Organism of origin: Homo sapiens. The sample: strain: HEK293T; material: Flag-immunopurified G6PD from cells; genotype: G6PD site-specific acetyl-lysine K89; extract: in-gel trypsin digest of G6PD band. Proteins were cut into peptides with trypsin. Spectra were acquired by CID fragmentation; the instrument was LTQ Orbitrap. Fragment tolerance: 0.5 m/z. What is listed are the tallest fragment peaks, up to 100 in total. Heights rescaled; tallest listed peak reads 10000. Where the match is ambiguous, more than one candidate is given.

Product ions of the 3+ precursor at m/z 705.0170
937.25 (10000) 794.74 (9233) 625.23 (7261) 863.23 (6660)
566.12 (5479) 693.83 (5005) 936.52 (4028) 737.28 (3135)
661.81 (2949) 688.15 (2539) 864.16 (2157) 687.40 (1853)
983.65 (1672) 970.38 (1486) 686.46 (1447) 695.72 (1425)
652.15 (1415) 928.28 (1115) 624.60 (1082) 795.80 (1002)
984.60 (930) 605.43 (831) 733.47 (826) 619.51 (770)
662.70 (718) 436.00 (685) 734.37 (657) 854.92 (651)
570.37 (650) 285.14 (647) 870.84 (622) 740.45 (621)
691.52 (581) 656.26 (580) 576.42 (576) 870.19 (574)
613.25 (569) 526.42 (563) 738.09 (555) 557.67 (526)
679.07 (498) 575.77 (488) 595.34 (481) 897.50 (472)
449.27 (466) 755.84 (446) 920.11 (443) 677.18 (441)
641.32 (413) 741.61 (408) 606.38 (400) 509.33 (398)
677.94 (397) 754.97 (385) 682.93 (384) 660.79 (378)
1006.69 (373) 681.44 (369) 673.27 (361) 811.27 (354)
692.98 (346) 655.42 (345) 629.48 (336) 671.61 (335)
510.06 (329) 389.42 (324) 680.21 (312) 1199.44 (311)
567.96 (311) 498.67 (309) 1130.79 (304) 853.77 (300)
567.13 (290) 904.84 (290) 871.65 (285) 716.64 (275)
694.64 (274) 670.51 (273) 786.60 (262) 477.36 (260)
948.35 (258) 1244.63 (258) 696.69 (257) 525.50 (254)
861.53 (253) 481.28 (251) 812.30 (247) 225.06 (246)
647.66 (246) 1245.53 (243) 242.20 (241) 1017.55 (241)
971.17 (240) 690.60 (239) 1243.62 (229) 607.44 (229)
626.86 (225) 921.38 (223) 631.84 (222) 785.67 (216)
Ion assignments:
  477.36 y_3
  605.43 y_4
  733.47 y_5
  1017.55 y_7
  1130.79 y_8
  566.12 y_8^2
  652.15 y_10^2
  687.40 y_11^2
  737.28 y_12^2
  794.74 y_13^2
  863.23 y_14^2
  936.52 y_15^2
  242.20 b_2
  389.42 b_3
  526.42 b_4
  641.32 b_5
  740.45 b_6
  983.65 b_9
  1243.62 b_11
  970.38 b_16^2
  606.38 y_4 M+1
  984.60 b_9 M+1
Proposed peptides:
1. LQFHDVAGDIFHQQC[+57.0215]K[+14.0157]R, fairly high, 85%
2. another sequence or form, very low, 15%
Modifications: carbamidomethylation on C15 and methylation on K16; Elemental formula: C93H141N29O26S; Theoretical neutral mass: 2112.0323 Da; Mass error: -1.5 ppm; Bond coverage: 13 of 16; Protein's organism: Homo sapiens